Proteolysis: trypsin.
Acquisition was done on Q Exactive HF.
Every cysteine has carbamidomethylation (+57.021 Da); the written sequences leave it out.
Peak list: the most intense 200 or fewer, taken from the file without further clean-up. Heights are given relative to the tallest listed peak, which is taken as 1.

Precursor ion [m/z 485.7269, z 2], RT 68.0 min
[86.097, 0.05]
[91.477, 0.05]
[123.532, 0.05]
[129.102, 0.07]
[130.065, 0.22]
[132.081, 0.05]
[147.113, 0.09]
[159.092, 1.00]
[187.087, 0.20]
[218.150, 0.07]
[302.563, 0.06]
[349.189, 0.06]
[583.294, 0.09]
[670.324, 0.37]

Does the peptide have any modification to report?
Negative.

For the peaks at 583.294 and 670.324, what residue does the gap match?
The gap is 87.030, which matches serine (S), residue mass 87.032.

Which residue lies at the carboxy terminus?
K, lysine.

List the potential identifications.
GGWSSFMAK
Confidence: 99%

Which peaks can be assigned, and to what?
  159.092 W immonium
  670.324 y6
  147.113 y1
  583.294 y5
  218.150 y2
  129.102 y1-18
  349.189 y3

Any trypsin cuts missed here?
No, none.

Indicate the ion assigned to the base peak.
m/z 159.092, ion W immonium, the immonium ion of tryptophan.

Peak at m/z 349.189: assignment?
The ion observed at m/z 349.189 is y3. It represents the last 3 residues (MAK), charge 1+.